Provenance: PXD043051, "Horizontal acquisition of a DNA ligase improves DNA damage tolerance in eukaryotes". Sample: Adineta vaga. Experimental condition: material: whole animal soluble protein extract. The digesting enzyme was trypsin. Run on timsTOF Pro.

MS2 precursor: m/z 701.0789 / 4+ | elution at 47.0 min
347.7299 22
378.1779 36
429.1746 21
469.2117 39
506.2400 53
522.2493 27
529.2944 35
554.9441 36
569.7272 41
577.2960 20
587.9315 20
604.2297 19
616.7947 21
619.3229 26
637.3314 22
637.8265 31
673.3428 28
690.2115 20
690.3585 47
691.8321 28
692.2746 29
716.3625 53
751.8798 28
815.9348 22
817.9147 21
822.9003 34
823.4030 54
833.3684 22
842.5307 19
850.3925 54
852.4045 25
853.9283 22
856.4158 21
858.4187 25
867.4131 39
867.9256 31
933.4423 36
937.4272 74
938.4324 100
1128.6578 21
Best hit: RLLKDEGMLC(+57.02)GASSGSAMSC(+57.02)AIQAC(+57.02)K (about even, 45%); RLIKDEGMLC(+57.02)GASSGSAMSC(+57.02)AIQAC(+57.02)K (about even, 45%)
Observed mass: 2800.286 Da
Annotated peaks (top candidate): {"y3": 378.18, "y4": 506.24, "y5": 619.32, "y6": 690.36, "y7": 850.39, "y8": 937.43, "y8++": 469.21, "b11++": 637.33, "b13++": 716.36, "b16+++": 554.94, "b17++": 867.41, "y6-NH3": 673.34, "y7-NH3": 833.37, "b16-H2O++": 822.90, "b16-NH3++": 823.40, "b17-H2O++": 858.42}